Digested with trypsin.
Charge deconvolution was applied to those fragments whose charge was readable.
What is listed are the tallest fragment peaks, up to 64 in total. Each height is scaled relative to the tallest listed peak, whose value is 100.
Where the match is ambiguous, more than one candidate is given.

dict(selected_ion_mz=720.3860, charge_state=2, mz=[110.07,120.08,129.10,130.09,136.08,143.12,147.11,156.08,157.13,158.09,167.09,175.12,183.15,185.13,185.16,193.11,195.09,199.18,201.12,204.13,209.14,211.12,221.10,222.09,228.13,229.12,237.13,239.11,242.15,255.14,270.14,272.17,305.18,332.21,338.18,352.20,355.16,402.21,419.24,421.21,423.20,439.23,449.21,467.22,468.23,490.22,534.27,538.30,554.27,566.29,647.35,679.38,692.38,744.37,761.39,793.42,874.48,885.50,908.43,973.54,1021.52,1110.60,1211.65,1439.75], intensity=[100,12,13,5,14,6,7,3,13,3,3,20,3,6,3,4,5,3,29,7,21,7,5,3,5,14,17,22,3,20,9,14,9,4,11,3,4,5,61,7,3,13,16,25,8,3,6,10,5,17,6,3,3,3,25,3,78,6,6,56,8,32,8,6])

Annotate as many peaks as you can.
175.12: y1 +R
272.17: y2 +P
419.24: y3 +F
534.27: y4 +D
647.35: y5 +L
761.39: y6 +N
874.48: y7 +I
973.54: y8 +V
1110.60: y9 +H
1211.65: y10 +T
229.12: b2 +DL
467.22: b4 +TH
566.29: b5 +V
679.38: b6 +I
793.42: b7 +N
158.09: y1-NH3
255.14: y2-NH3
402.21: y3-NH3
744.37: y6-NH3
449.21: b4-H2O
201.12: a2
439.23: a4
538.30: a5
1439.75: parent
209.14: int(HV-CO)
211.12: int(TH-CO)
221.10: int(TH-H2O)
228.13: int(IN)
237.13: int(HV)
239.11: int(TH)
338.18: int(THV)
352.20: int(LTH)
110.07: imm. H
120.08: imm. F

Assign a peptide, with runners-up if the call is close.
DLTHVINLDFPR, 0.99

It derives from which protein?
RNA helicase (LOC118281703, A0A9R0DKA0, Spodoptera frugiperda), residues 574 to 585; it is shared, with other genes numbering 2.